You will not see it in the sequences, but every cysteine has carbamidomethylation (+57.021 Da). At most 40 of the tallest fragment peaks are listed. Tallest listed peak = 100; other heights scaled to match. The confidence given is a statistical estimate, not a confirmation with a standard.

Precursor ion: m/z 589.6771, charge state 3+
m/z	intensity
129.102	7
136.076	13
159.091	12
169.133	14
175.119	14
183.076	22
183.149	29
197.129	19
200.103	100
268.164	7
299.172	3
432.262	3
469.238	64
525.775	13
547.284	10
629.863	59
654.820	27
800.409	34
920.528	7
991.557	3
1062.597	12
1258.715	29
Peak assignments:
175.119 y1 +R
547.284 y4 +N[+0.9840]EK
920.528 y7 +FLL
991.557 y8 +A
1062.597 y9 +A
1258.715 y11 +PV
629.863 y11^2+
200.103 b2 +AQ
299.172 b3 +V
183.076 b2-17
169.133 int. VP-28
197.129 int. VP
268.164 int. PVA
Matches:
1. AQVPIPVAAFLLN[+0.9840]EKR: confident, 98%
PTMs: deamidation on N13 | Share of listed intensity explained: 60% | Backbone bonds with an ion: 8 of 15 | Measured neutral mass: 1766.009 Da | Order not fixed by the main ion series: A1-Q2, P4-I5, P6-V7, F10-L12, N13-K15

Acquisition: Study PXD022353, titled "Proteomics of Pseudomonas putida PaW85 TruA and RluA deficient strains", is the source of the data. Species: Pseudomonas putida KT2440. Conditions of this sample: strain: PaW85 (KT2440 isogenic); material: whole cells; genotype: rluA deletion; medium: M9 glucose + casamino acids; time: mid-log phase. The enzyme used for digestion was trypsin. Instrument: LTQ Orbitrap XL.